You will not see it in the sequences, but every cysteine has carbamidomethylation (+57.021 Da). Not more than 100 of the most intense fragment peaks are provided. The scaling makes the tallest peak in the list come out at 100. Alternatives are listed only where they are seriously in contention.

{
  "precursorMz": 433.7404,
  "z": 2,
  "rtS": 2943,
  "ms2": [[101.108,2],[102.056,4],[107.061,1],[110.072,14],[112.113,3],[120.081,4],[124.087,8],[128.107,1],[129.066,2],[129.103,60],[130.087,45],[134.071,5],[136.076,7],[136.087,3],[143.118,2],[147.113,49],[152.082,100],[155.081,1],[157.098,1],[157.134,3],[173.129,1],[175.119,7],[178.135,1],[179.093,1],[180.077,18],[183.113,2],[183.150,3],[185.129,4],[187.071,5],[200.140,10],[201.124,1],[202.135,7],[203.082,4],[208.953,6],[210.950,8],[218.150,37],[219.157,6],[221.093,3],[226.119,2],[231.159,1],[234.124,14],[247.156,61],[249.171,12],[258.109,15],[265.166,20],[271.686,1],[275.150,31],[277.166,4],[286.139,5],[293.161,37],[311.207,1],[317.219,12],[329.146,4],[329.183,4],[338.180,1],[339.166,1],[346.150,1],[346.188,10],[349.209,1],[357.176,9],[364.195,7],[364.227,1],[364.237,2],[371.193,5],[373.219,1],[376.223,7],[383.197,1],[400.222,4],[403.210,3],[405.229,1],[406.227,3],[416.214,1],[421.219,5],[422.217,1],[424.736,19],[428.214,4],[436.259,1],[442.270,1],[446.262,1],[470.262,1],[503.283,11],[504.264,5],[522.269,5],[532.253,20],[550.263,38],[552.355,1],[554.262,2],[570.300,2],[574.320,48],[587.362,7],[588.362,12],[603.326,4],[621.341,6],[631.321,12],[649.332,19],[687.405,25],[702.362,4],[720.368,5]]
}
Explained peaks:
* 147.113 = y1+ +K
* 218.150 = y2+ +A
* 317.219 = y3+ +V
* 446.262 = y4+ +E
* 503.283 = y5+ +G
* 574.320 = y6+ +A
* 687.405 = y7+ +L
* 180.077 = b1+ +[Acetyl]-H
* 293.161 = b2+ +L
* 364.195 = b3+ +A
* 421.219 = b4+ +G
* 550.263 = b5+ +E
* 649.332 = b6+ +V
* 720.368 = b7+ +A
* 129.103 = y1-H2O+
* 130.087 = y1-NH3+
* 200.140 = y2-H2O+
* 201.124 = y2-NH3+
* 275.150 = b2-H2O+
* 346.188 = b3-H2O+
* 403.210 = b4-H2O+
* 532.253 = b5-H2O+
* 631.321 = b6-H2O+
* 702.362 = b7-H2O+
* 152.082 = a1+
* 265.166 = a2+
* 522.269 = a5+
* 621.341 = a6+
* 424.736 = p-H2O++
* 129.066 = AG internal
* 157.134 = LA-CO internal
* 185.129 = LA internal
* 187.071 = GE internal
* 258.109 = AGE internal
* 286.139 = GEV internal
* 357.176 = AGEV internal
* 371.193 = LAGE internal
* 101.108 = immonium K
* 102.056 = immonium E
* 110.072 = immonium H
Hits:
* [Acetyl]-HLAGEVAK (90%)
Formula: C38H63N11O12
Precursor error: +0.6 ppm
Matched intensity: 74%
Protein match: 26S proteasome non-ATPase regulatory subunit 2 (PSMD2, Q13200)
Protein positions: 161-168

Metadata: The material is from Homo sapiens. The sample: strain: HCT116; material: cells; genotype: PSMD6-EGFP-3xFLAG knock-in (homozygous); treatment: formaldehyde cross-linking 0.2%; extract: anti-FLAG pull-down, FLAG peptide elution. Protease: trypsin. Mass spectrometer: Q Exactive. Fragmentation method: HCD.